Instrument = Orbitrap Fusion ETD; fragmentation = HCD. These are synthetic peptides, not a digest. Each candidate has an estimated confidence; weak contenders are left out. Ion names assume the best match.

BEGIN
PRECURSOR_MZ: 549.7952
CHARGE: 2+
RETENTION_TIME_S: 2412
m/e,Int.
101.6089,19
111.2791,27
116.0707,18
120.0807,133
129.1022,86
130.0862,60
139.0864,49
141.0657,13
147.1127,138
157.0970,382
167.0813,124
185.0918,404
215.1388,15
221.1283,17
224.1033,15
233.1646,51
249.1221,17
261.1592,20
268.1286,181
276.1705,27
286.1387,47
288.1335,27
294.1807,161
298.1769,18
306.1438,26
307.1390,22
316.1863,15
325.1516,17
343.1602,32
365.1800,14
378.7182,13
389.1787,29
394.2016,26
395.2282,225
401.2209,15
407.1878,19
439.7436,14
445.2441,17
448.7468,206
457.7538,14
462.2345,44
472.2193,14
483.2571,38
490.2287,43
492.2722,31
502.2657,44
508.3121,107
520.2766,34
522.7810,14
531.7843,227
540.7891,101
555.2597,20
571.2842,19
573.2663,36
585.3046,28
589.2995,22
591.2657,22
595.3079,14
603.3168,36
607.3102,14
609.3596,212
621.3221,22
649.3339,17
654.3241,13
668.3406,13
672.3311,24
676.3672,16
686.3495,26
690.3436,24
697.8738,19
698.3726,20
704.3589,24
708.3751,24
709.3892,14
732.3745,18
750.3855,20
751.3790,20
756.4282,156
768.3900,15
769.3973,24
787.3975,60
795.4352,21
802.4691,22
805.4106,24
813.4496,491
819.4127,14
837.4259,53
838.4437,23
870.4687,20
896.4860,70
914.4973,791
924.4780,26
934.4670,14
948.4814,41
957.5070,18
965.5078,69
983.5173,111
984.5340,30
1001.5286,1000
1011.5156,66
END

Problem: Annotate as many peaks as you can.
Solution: 147.1127: y1, 294.1807: y2, 395.2282: y3, 508.3121: y4, 609.3596: y5, 756.4282: y6, 378.7182: y6 2+, 813.4496: y7, 914.4973: y8, 457.7538: y8 2+, 1001.5286: y9, 185.0918: b2, 286.1387: b3, 343.1602: b4, 490.2287: b5, 704.3589: b7, 805.4106: b8, 129.1022: y1-H2O, 130.0862: y1-NH3, 276.1705: y2-H2O, 795.4352: y7-H2O, 896.4860: y8-H2O, 448.7468: y8-H2O 2+, 983.5173: y9-H2O, 167.0813: b2-H2O, 268.1286: b3-H2O, 325.1516: b4-H2O, 472.2193: b5-H2O, 573.2663: b6-H2O, 686.3495: b7-H2O, 787.3975: b8-H2O, 934.4670: b9-H2O, 157.0970: a2, 462.2345: a5, 676.3672: a7, 540.7891: prec-H2O 2+, 215.1388: int TL, 221.1283: int FT-CO, 249.1221: int FT, 288.1335: int TGF-H2O, 298.1769: int TLT-H2O, 306.1438: int TGF, 316.1863: int TLT, 407.1878: int TGFT, 120.0807: imm. F, 984.5340: y9-H2O iso1

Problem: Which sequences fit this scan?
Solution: PSTGFTLTFK, probability 99%

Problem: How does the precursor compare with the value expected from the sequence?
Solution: With a calculated m/z of 549.7951, the error comes to +0.1 ppm.

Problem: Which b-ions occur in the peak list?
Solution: b2, b3, b4, b5, b7 and b8.